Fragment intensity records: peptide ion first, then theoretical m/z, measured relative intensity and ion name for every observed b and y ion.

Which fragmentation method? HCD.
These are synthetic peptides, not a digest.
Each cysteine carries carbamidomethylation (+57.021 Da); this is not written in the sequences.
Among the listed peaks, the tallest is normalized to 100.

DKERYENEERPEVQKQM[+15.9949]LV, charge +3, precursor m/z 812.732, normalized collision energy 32
ion at 118.09, 3 (y1+)
ion at 231.17, 19 (y2+)
ion at 244.13, 3 (b2+)
ion at 378.21, 14 (y3+)
ion at 529.27, 4 (b4+)
ion at 622.34, 4 (y10++)
ion at 634.36, 6 (y5+)
ion at 675.31, 40 (b10++)
ion at 686.87, 8 (y11++)
ion at 788.36, 38 (b12++)
ion at 808.41, 5 (y13++)
ion at 821.38, 8 (b6+)
ion at 837.89, 31 (b13++)
ion at 901.92, 100 (b14++)
ion at 965.97, 88 (b15++)
ion at 1030.00, 32 (b16++)
ion at 1064.46, 18 (b8+)
ion at 1087.58, 5 (y9+)

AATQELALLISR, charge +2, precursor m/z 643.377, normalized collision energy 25
ion at 143.08, 14 (b2+)
ion at 175.12, 8 (y1+)
ion at 244.13, 17 (b3+)
ion at 262.15, 46 (y2+)
ion at 372.19, 9 (b4+)
ion at 375.24, 45 (y3+)
ion at 488.32, 55 (y4+)
ion at 501.23, 26 (b5+)
ion at 521.82, 15 (y9++)
ion at 572.34, 46 (y10++)
ion at 601.40, 56 (y5+)
ion at 607.86, 2 (y11++)
ion at 614.31, 19 (b6+)
ion at 672.44, 100 (y6+)
ion at 685.35, 16 (b7+)
ion at 785.52, 89 (y7+)
ion at 798.44, 16 (b8+)
ion at 911.52, 14 (b9+)
ion at 914.57, 90 (y8+)
ion at 1024.60, 4 (b10+)
ion at 1042.63, 30 (y9+)
ion at 1143.67, 11 (y10+)

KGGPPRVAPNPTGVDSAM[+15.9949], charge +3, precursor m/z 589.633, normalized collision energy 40
ion at 166.05, 100 (y1+)
ion at 186.12, 2 (b2+)
ion at 237.09, 18 (y2+)
ion at 243.15, 1 (b3+)
ion at 324.12, 2 (y3+)
ion at 382.23, 6 (b8++)
ion at 430.76, 4 (b9++)
ion at 487.78, 27 (b10++)
ion at 536.31, 7 (b11++)
ion at 586.83, 7 (b12++)
ion at 615.34, 16 (b13++)
ion at 664.88, 4 (b14++)
ion at 692.42, 2 (b7+)
ion at 722.39, 4 (b15++)
ion at 763.46, 10 (b8+)
ion at 765.90, 1 (b16++)
ion at 860.51, 2 (b9+)
ion at 974.55, 36 (b10+)
ion at 1172.65, 2 (b12+)
ion at 1229.67, 3 (b13+)

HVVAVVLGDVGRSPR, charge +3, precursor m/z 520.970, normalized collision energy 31
ion at 175.12, 1 (y1+)
ion at 237.13, 25 (b2+)
ion at 272.17, 1 (y2+)
ion at 336.20, 20 (y6++)
ion at 336.20, 20 (b3+)
ion at 359.20, 1 (y3+)
ion at 407.24, 2 (b4+)
ion at 422.23, 1 (y8++)
ion at 478.77, 2 (y9++)
ion at 506.31, 3 (b5+)
ion at 515.30, 1 (y4+)
ion at 523.80, 1 (b11++)
ion at 528.30, 4 (y10++)
ion at 577.84, 6 (y11++)
ion at 605.38, 2 (b6+)
ion at 613.35, 21 (y12++)
ion at 662.89, 100 (y13++)
ion at 671.39, 3 (y6+)
ion at 712.42, 28 (y14++)
ion at 786.42, 1 (y7+)
ion at 843.44, 1 (y8+)
ion at 890.51, 2 (b9+)
ion at 956.53, 1 (y9+)
ion at 1055.60, 1 (y10+)

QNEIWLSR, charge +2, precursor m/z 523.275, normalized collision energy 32
ion at 175.12, 10 (y1+)
ion at 243.11, 6 (b2+)
ion at 262.15, 22 (y2+)
ion at 281.16, 1 (y4++)
ion at 337.70, 1 (y5++)
ion at 372.15, 7 (b3+)
ion at 375.24, 36 (y3+)
ion at 485.24, 1 (b4+)
ion at 561.31, 100 (y4+)
ion at 671.31, 1 (b5+)
ion at 674.40, 30 (y5+)
ion at 803.44, 26 (y6+)
ion at 871.43, 1 (b7+)
ion at 917.48, 9 (y7+)

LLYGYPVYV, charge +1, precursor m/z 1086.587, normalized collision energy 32
ion at 227.18, 19 (b2+)
ion at 281.15, 100 (y2+)
ion at 380.22, 4 (y3+)
ion at 390.24, 5 (b3+)
ion at 447.26, 24 (b4+)
ion at 477.27, 88 (y4+)
ion at 610.32, 9 (b5+)
ion at 640.33, 12 (y5+)
ion at 707.38, 7 (b6+)
ion at 806.44, 4 (b7+)

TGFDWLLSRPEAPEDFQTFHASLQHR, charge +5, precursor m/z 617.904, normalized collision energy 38
ion at 159.08, 35 (b2+)
ion at 175.12, 83 (y1+)
ion at 306.14, 15 (b3+)
ion at 312.18, 20 (y2+)
ion at 421.17, 32 (b4+)
ion at 424.73, 51 (y7++)
ion at 440.24, 20 (y3+)
ion at 498.26, 15 (y8++)
ion at 548.79, 25 (y9++)
ion at 553.32, 16 (y4+)
ion at 595.29, 14 (y15+++)
ion at 607.25, 8 (b5+)
ion at 612.82, 11 (y10++)
ion at 640.35, 70 (y5+)
ion at 686.35, 23 (y11++)
ion at 687.35, 7 (b12++)
ion at 711.39, 100 (y6+)
ion at 720.34, 17 (b6+)
ion at 743.86, 14 (y12++)
ion at 789.39, 11 (y20+++)
ion at 808.38, 9 (y13++)
ion at 848.45, 59 (y7+)
ion at 995.49, 41 (y25+++)
ion at 995.52, 41 (y8+)
ion at 1096.56, 21 (y9+)

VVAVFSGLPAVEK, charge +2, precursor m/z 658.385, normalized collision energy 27
ion at 147.11, 26 (y1+)
ion at 199.14, 45 (b2+)
ion at 270.18, 84 (b3+)
ion at 276.16, 4 (y2+)
ion at 369.25, 24 (b4+)
ion at 446.26, 19 (y4+)
ion at 474.26, 5 (y9++)
ion at 516.32, 5 (b5+)
ion at 543.31, 35 (y5+)
ion at 656.40, 5 (y6+)
ion at 713.42, 38 (y7+)
ion at 773.46, 7 (b8+)
ion at 800.45, 49 (y8+)
ion at 947.52, 100 (y9+)
ion at 1046.59, 22 (y10+)
ion at 1117.63, 41 (y11+)

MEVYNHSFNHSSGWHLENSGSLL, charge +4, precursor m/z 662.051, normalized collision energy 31
ion at 132.10, 100 (y1+)
ion at 245.19, 24 (y2+)
ion at 261.09, 50 (b2+)
ion at 360.16, 19 (b3+)
ion at 523.22, 3 (b4+)
ion at 605.25, 4 (b15+++)
ion at 630.27, 10 (b10++)
ion at 673.78, 10 (b11++)
ion at 685.96, 4 (b17+++)
ion at 717.30, 2 (b12++)
ion at 723.98, 14 (b18+++)
ion at 752.99, 13 (b19+++)
ion at 772.00, 22 (b20+++)
ion at 774.32, 9 (b6+)
ion at 801.01, 16 (b21+++)
ion at 907.38, 16 (b15++)
ion at 963.92, 12 (b16++)
ion at 1028.44, 19 (b17++)
ion at 1122.47, 9 (b9+)
ion at 1157.49, 7 (b20++)
ion at 1201.01, 3 (b21++)

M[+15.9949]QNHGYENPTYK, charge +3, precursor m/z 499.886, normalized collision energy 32
ion at 147.11, 36 (y1+)
ion at 254.64, 40 (y4++)
ion at 264.11, 8 (b4++)
ion at 276.10, 7 (b2+)
ion at 292.62, 8 (b5++)
ion at 310.18, 44 (y2+)
ion at 311.66, 3 (y5++)
ion at 374.15, 3 (b6++)
ion at 390.14, 5 (b3+)
ion at 411.22, 21 (y3+)
ion at 438.67, 8 (b7++)
ion at 457.72, 1 (y7++)
ion at 495.69, 10 (b8++)
ion at 508.28, 100 (y4+)
ion at 527.20, 5 (b4+)
ion at 544.22, 1 (b9++)
ion at 554.76, 14 (y9++)
ion at 584.22, 10 (b5+)
ion at 611.78, 14 (y10++)
ion at 622.32, 34 (y5+)
ion at 675.81, 4 (y11++)
ion at 747.29, 8 (b6+)
ion at 751.36, 30 (y6+)
ion at 876.33, 9 (b7+)
ion at 914.43, 9 (y7+)
ion at 971.45, 21 (y8+)
ion at 990.37, 11 (b8+)

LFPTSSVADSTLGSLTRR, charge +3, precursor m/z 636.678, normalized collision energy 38
ion at 175.12, 29 (y1+)
ion at 261.16, 11 (b2+)
ion at 316.70, 3 (y5++)
ion at 331.22, 2 (y2+)
ion at 401.75, 4 (y7++)
ion at 432.27, 1 (y3+)
ion at 452.27, 1 (y8++)
ion at 495.79, 98 (y9++)
ion at 553.30, 8 (y10++)
ion at 588.82, 33 (y11++)
ion at 632.38, 5 (y5+)
ion at 638.35, 19 (y12++)
ion at 681.87, 29 (y13++)
ion at 689.41, 6 (y6+)
ion at 725.39, 100 (y14++)
ion at 775.91, 86 (y15++)
ion at 803.43, 1 (b8+)
ion at 824.44, 93 (y16++)
ion at 903.54, 2 (y8+)
ion at 990.57, 10 (y9+)
ion at 1105.60, 4 (y10+)
ion at 1176.63, 5 (y11+)

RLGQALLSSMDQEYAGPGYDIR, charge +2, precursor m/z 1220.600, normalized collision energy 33
ion at 175.12, 15 (y1+)
ion at 288.20, 100 (y2+)
ion at 715.36, 3 (b13++)
ion at 720.37, 5 (y6+)
ion at 777.39, 6 (y7+)
ion at 1011.49, 8 (y9+)
ion at 1172.61, 43 (b11+)
ion at 1268.59, 31 (y11+)
ion at 1429.71, 4 (b13+)
ion at 1601.69, 4 (y14+)
ion at 1663.81, 4 (b15+)